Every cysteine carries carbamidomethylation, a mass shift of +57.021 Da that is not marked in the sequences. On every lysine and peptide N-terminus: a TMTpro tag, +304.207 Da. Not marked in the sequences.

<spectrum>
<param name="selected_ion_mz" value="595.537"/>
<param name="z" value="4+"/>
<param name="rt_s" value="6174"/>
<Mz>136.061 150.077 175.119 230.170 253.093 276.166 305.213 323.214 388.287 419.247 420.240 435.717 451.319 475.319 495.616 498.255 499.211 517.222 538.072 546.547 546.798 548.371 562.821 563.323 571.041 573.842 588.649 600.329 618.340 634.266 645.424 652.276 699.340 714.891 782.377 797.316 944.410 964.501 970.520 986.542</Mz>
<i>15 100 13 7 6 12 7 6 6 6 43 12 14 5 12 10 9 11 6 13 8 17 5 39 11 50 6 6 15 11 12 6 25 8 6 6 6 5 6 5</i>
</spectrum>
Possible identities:
1) DPTHDVKT(+79.97)PNT(+79.97)ETR, 80%
2) DPTHDVKT(+79.97)PNTET(+79.97)R, 10%
Localization is not certain.
Protein: Cytoskeleton-associated protein 2 (CKAP2, Q8WWK9); Protein positions: 572-585; Taxon: Homo sapiens; Observed mass: 2378.119 Da
Peak annotations, assuming the first: 175.119 [y1+], 276.166 [y2+], 797.316 [y6+], 420.240 [b1+], 618.340 [b3+], 435.717 [b5++], 699.340 [y6-H3PO4+], 600.329 [b3-H2O+], 571.041 [precursor-H3PO4++++], 305.213 [tag ion]

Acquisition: Sampled organism(s): Homo sapiens. Sample conditions: method: TMTpro 18-plex, Orbitrap HCD MS2. The peptides result from digestion with trypsin. Peptides were fragmented with HCD.